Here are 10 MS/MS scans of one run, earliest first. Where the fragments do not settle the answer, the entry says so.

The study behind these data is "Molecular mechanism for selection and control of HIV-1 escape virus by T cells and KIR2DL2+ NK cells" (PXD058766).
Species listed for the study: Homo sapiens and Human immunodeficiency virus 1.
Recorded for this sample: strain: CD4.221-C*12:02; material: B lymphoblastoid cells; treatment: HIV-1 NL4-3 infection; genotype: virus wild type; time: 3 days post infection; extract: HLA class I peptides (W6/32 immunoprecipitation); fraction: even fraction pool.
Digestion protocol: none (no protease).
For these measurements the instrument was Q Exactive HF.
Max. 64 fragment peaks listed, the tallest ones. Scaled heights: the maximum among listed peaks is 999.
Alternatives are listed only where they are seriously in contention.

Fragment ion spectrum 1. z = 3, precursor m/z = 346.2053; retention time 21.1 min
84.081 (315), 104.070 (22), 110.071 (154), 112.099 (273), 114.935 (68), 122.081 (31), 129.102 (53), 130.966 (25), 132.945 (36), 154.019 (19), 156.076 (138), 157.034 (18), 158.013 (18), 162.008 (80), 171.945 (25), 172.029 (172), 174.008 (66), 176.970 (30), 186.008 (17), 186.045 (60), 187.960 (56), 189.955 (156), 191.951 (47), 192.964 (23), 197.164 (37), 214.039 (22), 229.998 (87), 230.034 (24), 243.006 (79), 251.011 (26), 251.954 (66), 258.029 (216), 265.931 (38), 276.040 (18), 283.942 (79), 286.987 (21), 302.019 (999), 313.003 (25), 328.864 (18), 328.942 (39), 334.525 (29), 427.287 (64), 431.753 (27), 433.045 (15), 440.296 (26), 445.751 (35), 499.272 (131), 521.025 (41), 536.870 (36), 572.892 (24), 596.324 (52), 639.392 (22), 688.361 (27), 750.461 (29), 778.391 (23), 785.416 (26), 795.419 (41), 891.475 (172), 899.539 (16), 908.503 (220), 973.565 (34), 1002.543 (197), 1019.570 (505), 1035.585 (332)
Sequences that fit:
  KIRSPGKNH (0.90)
Cleavages seen: 4 of 8
Protein: FMR1-interacting protein NUFIP1 (NUFIP1, Q9UHK0)
Stretches of unproven order: R3-G6, K7-N8
Marked peaks: imm. K-NH3 at 84.08; imm. H at 110.07; y1 at 156.08; y8-H2O++ at 445.75; b6 at 639.39; b7-NH3 at 750.46; y7-NH3 at 778.39; y7 at 795.42; y8-NH3 at 891.48; y8 at 908.50

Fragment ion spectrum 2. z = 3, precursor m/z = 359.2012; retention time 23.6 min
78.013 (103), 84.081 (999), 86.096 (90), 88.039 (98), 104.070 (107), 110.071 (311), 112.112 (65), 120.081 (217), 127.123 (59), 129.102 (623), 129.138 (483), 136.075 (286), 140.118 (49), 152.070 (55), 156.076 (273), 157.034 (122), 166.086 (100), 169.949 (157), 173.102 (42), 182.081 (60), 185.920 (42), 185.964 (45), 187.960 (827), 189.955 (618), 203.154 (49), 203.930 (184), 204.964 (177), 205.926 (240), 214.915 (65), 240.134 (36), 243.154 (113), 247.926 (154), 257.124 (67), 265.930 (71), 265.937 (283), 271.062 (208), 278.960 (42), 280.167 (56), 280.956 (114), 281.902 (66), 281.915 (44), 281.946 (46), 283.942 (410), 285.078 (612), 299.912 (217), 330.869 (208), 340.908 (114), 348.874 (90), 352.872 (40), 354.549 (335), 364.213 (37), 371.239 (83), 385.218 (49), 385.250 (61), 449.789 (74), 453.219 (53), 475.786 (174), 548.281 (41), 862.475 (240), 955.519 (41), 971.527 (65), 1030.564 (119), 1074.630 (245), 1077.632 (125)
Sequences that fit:
  NVKSVYKTH (0.90)
Cleavages seen: 5 of 8
Protein: DNA replication licensing factor MCM4 (MCM4, P33991)
Stretches of unproven order: N1-V2, K3-V5
Marked peaks: imm. K-NH3 at 84.08; imm. H at 110.07; imm. Y at 136.08; y1 at 156.08; y2 at 257.12; y3 at 385.22; y4 at 548.28; y7 at 862.48

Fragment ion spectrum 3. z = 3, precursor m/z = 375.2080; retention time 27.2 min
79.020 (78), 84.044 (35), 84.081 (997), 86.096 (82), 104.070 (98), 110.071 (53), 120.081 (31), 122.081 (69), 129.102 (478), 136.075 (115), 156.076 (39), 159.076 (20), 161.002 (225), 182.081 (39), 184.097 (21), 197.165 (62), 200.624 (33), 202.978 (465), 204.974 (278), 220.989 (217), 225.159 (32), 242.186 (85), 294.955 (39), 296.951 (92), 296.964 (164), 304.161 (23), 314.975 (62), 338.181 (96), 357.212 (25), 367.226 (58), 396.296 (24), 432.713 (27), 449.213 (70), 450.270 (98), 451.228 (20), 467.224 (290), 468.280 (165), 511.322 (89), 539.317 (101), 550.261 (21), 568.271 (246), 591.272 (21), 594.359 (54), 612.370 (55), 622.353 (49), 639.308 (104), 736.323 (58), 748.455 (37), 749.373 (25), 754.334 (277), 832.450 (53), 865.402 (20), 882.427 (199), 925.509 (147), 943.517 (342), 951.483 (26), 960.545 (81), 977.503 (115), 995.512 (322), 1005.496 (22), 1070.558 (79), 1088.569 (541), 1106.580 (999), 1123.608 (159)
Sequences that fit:
  KLKDATERY (0.99)
Cleavages seen: 8 of 8
Protein: Microtubule-actin cross-linking factor 1, isoforms 1/2/3/4/5 (MACF1, Q9UPN3)
Stretches of unproven order: none
Marked peaks: imm. E-H2O at 84.04; imm. K-NH3 at 84.08; imm. L/I at 86.10; imm. Y at 136.08; y1 at 182.08; b2-NH3 at 225.16; b2 at 242.19; y2 at 338.18; internal LKD at 357.21; y7-H2O++ at 432.71; y3-H2O at 449.21; y3 at 467.22; b4-NH3 at 468.28; b5-NH3 at 539.32; y4-H2O at 550.26; y4 at 568.27; y5 at 639.31; y6-H2O at 736.32; y6 at 754.33; y7-NH3 at 865.40; y7 at 882.43; b8-NH3 at 925.51; y8-H2O at 977.50; y8 at 995.51; parent at 1123.61

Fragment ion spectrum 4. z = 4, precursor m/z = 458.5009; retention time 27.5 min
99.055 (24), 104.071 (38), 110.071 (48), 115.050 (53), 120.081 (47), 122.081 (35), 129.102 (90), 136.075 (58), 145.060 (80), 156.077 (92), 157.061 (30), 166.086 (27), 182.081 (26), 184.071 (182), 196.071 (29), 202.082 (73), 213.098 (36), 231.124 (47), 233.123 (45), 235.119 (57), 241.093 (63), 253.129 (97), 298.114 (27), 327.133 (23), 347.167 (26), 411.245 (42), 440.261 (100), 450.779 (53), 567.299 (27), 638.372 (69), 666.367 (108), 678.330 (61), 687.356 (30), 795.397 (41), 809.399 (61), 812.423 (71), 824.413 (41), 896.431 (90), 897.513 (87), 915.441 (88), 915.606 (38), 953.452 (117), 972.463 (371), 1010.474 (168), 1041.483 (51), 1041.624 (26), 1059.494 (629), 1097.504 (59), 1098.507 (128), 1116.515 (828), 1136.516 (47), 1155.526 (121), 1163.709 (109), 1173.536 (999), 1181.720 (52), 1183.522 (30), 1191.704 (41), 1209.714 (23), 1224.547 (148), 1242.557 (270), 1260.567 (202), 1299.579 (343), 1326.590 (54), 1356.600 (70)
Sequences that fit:
  KDRQHTLKHFEHVR (0.60)
Marked peaks: imm. H at 110.07; imm. F at 120.08; y3 at 411.25; y5 at 687.36; y6 at 824.41

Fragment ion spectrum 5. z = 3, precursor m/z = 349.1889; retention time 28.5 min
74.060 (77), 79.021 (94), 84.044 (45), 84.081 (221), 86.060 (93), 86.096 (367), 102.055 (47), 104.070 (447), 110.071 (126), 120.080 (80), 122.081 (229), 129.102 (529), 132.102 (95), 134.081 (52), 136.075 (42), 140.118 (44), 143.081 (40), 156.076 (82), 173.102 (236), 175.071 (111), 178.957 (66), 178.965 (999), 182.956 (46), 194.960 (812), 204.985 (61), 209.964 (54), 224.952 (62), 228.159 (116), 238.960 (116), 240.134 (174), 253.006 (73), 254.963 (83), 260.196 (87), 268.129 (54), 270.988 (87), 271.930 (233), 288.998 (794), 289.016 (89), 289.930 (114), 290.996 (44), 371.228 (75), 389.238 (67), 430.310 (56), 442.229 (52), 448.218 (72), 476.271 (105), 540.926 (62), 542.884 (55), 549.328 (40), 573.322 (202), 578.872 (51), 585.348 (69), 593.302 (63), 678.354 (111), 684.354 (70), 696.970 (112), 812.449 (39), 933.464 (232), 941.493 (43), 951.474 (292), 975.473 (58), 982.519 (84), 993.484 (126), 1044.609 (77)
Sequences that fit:
  NTKEPSEKL (0.90)
Cleavages seen: 5 of 8
Protein: E3 ubiquitin-protein ligase RBBP6 (RBBP6, Q7Z6E9)
Stretches of unproven order: N1-E4
Marked peaks: imm. T at 74.06; imm. E-H2O at 84.04; imm. K-NH3 at 84.08; imm. L/I at 86.10; imm. E at 102.06; y1 at 132.10; y2 at 260.20; y3-H2O at 371.23; y3 at 389.24; y4 at 476.27; y5 at 573.32; y6-H2O at 684.35; y7-H2O at 812.45

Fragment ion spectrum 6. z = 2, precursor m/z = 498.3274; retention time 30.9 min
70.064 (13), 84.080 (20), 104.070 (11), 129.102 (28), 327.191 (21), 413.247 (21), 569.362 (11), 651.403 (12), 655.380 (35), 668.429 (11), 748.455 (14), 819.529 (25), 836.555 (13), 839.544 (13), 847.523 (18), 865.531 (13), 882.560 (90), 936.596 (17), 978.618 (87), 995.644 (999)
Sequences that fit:
  RAKGRVPVL (0.90)
Cleavages seen: 3 of 8
Protein: Phosphatidylinositol-3-phosphate phosphatase MTMR1 (MTMR1, Q13613)
Stretches of unproven order: A2-R5, P7-L9
Marked peaks: imm. P at 70.06; imm. K-NH3 at 84.08; b5 at 569.36; b6-NH3 at 651.40; b6 at 668.43; b7-NH3 at 748.46; y8 at 839.54; b8-NH3 at 847.52; parent at 995.64

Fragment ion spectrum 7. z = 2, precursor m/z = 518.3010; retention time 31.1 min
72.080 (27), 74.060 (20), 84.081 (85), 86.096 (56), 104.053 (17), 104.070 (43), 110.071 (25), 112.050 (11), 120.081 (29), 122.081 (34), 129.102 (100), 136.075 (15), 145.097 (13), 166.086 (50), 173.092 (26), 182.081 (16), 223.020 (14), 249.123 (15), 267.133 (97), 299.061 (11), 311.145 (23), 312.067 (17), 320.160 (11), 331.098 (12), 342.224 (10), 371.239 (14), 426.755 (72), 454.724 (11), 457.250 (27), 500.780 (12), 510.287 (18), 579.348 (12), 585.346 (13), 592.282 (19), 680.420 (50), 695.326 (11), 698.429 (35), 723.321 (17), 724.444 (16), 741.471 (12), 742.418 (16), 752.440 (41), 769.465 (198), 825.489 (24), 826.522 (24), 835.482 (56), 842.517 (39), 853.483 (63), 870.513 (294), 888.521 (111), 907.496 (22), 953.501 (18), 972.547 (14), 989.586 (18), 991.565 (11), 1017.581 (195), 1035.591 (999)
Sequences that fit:
  KGRDKLATF (0.99)
Cleavages seen: 7 of 8
Protein: Adenylate cyclase type 3 (ADCY3, O60266)
Stretches of unproven order: G2-R3
Marked peaks: imm. T at 74.06; imm. K-NH3 at 84.08; imm. L/I at 86.10; imm. F at 120.08; y1 at 166.09; y2-H2O at 249.12; y2 at 267.13; y3-H2O at 320.16; b3 at 342.22; b8-H2O++ at 426.76; b4 at 457.25; y5 at 579.35; b5 at 585.35; b6-H2O at 680.42; b6 at 698.43; a7 at 741.47; b7-NH3 at 752.44; b7 at 769.47; a8 at 842.52; b8-NH3 at 853.48; b8 at 870.51; y8 at 907.50; parent at 1035.59

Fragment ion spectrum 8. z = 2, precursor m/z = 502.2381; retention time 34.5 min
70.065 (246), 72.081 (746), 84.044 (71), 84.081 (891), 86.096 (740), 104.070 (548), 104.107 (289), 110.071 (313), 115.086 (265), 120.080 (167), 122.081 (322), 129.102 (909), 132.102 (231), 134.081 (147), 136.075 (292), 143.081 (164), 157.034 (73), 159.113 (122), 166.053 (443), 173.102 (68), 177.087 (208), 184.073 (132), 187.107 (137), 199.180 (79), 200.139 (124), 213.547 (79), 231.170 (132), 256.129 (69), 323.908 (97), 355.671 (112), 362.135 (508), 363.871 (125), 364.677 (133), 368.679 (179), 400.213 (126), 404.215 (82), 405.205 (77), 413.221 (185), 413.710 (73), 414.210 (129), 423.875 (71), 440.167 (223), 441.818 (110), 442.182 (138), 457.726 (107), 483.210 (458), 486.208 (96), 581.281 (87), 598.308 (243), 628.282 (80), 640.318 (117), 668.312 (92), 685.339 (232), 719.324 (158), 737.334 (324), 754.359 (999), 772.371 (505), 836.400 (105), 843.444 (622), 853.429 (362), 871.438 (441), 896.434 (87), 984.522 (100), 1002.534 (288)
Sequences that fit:
  AAYGHQPIM(ox) (0.50)
Marked peaks: imm. P at 70.07; imm. Q-NH3 at 84.04; imm. L/I at 86.10; imm. H at 110.07; a2 at 115.09; imm. Y at 136.08; b2 at 143.08; y1 at 166.05; b6 at 628.28

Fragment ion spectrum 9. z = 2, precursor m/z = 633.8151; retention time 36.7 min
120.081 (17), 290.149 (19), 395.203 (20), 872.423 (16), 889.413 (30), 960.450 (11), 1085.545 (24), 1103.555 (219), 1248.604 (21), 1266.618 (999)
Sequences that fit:
  AAFAPREEGRY (0.90)
Cleavages seen: 3 of 10
Protein: Transmembrane protein 201 (TMEM201, Q5SNT2)
Stretches of unproven order: A1-F3, A4-E8, G9-R10
Marked peaks: imm. F at 120.08; b3 at 290.15; y3 at 395.20; b8 at 872.42; y7-NH3 at 889.41; y8-NH3 at 960.45; b10 at 1085.55; parent at 1266.62

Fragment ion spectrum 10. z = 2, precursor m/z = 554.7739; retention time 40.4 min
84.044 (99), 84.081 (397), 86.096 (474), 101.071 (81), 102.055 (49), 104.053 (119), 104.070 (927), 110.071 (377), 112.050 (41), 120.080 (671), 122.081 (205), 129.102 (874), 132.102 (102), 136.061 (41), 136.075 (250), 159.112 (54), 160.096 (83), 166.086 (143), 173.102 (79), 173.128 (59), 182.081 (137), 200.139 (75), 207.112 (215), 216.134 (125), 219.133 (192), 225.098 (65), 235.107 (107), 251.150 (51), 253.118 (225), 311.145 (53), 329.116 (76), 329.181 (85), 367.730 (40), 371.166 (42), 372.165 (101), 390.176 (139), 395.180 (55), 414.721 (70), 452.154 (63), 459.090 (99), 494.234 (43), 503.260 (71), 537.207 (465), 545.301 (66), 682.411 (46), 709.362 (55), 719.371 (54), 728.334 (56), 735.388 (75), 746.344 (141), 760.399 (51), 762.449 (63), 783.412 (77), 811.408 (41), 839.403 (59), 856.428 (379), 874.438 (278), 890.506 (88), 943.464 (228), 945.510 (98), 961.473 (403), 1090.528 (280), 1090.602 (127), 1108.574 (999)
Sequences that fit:
  FSKNEIHSF (0.99)
Cleavages seen: 7 of 8
Protein: Cytochrome b5 reductase 4 (CYB5R4, Q7L1T6)
Stretches of unproven order: N4-E5
Marked peaks: imm. E-H2O at 84.04; imm. K-NH3 at 84.08; imm. L/I at 86.10; imm. E at 102.06; imm. H at 110.07; imm. F at 120.08; y1 at 166.09; a2 at 207.11; b2 at 235.11; y2 at 253.12; y3-H2O at 372.17; y3 at 390.18; internal NEIH at 494.23; y4 at 503.26; b6 at 719.37; y6-H2O at 728.33; y6 at 746.34; b7-NH3 at 839.40; b7 at 856.43; y7 at 874.44; b8 at 943.46; y8 at 961.47